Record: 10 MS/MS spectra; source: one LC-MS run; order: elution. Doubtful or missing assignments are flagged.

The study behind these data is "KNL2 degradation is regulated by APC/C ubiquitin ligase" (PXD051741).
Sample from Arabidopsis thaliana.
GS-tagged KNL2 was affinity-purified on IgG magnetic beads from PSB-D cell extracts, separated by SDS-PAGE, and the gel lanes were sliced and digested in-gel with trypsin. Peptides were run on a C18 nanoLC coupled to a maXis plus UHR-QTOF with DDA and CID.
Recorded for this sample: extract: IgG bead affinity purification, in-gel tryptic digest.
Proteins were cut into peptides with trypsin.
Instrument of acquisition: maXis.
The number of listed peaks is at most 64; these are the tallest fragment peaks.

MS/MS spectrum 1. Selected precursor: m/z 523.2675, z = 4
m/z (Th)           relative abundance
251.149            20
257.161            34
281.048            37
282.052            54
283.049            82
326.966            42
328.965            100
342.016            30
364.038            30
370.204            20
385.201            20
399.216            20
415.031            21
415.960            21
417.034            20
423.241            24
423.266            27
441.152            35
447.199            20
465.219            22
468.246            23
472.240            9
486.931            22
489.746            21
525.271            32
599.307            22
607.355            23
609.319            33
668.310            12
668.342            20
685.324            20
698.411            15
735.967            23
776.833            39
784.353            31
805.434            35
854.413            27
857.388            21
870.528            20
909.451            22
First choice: unknown
Neutral mass: 2089.041 Da

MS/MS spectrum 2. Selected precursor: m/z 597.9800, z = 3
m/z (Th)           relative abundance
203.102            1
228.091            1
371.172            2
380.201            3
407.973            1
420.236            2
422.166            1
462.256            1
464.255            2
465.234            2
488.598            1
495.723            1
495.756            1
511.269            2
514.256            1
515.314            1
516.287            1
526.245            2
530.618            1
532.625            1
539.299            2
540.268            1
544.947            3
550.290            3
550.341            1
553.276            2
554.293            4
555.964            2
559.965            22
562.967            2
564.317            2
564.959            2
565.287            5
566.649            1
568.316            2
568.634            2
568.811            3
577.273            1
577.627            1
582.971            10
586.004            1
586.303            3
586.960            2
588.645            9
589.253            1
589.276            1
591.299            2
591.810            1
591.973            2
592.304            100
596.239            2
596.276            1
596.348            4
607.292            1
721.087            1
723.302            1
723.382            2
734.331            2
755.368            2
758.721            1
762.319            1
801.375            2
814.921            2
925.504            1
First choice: no confident match
Neutral mass: 1790.918 Da

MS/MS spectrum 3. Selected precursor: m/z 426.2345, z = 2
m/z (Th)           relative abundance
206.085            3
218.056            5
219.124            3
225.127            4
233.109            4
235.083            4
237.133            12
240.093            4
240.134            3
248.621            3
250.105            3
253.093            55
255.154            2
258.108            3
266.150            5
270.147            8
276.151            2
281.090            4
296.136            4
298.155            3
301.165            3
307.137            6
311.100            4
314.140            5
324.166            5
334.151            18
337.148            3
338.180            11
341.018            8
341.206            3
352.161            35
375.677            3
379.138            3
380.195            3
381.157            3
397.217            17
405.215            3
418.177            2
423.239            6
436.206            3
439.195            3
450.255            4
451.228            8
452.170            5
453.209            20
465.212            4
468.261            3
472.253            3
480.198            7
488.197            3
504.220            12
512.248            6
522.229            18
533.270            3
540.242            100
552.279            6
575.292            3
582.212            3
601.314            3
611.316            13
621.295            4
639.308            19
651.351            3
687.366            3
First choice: no peptide assigned
Neutral mass: 850.454 Da

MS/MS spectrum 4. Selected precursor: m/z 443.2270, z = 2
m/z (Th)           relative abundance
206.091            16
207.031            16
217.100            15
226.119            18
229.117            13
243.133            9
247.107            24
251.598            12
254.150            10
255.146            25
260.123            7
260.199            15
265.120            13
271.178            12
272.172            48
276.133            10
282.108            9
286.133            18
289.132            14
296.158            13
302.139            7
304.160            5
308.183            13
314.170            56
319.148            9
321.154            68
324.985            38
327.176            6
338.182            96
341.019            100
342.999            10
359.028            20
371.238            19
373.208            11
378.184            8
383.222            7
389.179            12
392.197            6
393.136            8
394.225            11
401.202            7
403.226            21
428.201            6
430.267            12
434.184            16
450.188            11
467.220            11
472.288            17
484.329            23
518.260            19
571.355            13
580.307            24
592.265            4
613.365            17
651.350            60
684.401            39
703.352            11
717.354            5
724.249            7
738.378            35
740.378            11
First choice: FSALEYR (confidence 0.90)
Error: +0.3 ppm
Neutral mass: 884.439 Da
Order not fixed by the main ion series: Y6-R7
Ion assignments: [(217.100, "b(2)-H2O"), (296.158, "int ALE-H2O"), (314.170, "int ALE"), (321.154, "y(2)-NH3"), (338.182, "y(2)"), (401.202, "int SALE"), (467.220, "y(3)"), (580.307, "y(4)"), (651.350, "y(5)"), (738.378, "y(6)")]

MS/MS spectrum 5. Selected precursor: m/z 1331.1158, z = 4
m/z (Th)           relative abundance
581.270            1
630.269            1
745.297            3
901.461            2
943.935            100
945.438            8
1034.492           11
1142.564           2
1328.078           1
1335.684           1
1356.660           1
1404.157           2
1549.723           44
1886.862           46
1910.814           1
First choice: no confident match
Neutral mass: 5320.434 Da

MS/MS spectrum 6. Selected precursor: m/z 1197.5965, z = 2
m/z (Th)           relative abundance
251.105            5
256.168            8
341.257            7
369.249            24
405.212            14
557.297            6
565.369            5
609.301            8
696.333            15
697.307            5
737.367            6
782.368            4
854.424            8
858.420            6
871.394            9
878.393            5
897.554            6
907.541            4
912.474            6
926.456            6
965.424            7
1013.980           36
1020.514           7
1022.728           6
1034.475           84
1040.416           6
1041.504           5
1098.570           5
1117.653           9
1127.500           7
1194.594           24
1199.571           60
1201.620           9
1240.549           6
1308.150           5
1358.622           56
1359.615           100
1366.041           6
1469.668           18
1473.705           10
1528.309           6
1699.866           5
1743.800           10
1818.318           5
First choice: LAAIPVSSSVQTNQQSSSGFNSGK (confidence 0.90)
Error: -1.6 ppm
Neutral mass: 2393.178 Da
Order not fixed by the main ion series: L1-A3, P5-V6, S7-V10, Q11-T12, N13-S17, G19-F20, N21-K24
Ion assignments: [(256.168, "b(3)"), (341.257, "a(4)"), (369.249, "b(4)"), (405.212, "y(4)"), (565.369, "b(6)"), (609.301, "y(6)"), (696.333, "y(7)"), (907.541, "b(10)-H2O"), (1240.549, "y(12)"), (1469.668, "y(14)")]

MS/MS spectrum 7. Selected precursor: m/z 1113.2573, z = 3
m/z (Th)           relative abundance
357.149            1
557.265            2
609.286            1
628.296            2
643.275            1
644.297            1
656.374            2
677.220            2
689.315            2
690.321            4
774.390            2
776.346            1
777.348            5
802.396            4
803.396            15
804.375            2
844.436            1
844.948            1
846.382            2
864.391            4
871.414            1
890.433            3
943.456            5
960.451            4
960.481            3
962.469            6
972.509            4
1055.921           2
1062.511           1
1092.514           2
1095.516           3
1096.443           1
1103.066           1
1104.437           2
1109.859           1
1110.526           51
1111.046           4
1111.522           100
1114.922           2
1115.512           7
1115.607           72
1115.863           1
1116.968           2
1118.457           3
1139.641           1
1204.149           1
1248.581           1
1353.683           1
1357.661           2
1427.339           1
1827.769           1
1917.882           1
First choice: unidentified
Neutral mass: 3336.750 Da

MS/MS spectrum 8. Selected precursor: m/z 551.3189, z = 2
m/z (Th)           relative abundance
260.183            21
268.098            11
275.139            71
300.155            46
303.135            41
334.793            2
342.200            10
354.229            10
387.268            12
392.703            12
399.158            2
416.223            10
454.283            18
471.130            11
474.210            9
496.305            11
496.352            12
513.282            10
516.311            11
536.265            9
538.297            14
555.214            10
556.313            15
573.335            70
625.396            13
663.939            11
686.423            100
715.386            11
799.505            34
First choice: no reliable match
Neutral mass: 1100.623 Da

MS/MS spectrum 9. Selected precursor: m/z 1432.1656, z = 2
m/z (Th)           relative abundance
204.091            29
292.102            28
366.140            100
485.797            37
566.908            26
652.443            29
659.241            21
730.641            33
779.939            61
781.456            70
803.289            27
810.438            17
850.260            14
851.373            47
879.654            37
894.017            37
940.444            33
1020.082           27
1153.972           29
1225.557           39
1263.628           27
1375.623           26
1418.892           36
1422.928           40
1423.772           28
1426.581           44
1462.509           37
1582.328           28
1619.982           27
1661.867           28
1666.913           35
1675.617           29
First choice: none found
Neutral mass: 2862.317 Da

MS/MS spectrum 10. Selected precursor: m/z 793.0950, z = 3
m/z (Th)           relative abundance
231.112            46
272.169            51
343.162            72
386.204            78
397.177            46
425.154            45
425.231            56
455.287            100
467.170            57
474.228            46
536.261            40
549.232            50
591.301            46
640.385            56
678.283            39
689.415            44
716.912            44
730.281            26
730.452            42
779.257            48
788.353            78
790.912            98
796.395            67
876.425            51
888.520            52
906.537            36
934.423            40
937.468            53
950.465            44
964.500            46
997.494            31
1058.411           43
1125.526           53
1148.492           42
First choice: unknown
Neutral mass: 2376.263 Da